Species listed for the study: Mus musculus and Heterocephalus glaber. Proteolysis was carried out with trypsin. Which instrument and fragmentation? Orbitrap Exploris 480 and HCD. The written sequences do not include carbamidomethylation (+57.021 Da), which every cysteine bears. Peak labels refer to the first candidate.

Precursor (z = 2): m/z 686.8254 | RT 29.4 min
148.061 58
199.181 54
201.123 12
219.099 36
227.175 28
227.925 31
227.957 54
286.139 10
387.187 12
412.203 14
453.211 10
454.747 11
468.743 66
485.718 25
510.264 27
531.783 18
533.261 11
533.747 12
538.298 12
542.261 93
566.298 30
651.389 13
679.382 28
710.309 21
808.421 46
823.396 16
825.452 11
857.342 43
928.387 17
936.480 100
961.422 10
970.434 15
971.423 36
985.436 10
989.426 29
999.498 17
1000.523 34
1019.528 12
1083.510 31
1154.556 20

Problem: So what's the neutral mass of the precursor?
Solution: 1371.636 Da, obtained as 2 × (m/z − 1.00728).

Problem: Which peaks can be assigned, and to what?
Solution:
m/z 148.06: y1
m/z 199.18: a2
m/z 201.12: internal LS
m/z 219.10: y2
m/z 227.18: b2
m/z 453.21: internal LSDH
m/z 468.74: b8++
m/z 533.26: b9-H2O++
m/z 533.75: b9-NH3++
m/z 538.30: a5
m/z 542.26: b9++
m/z 566.30: b5
m/z 679.38: b6
m/z 808.42: b7
m/z 936.48: b8
m/z 1083.51: b9
m/z 1154.56: b10

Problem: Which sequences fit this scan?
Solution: LLSDHIEQM(ox)AAE 99%

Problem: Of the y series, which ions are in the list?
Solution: y1 and y2.

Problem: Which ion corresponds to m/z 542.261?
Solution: The peak at m/z 542.261 is assigned to b9++, which represents the first 9 residues (LLSDHIEQM), charge 2+.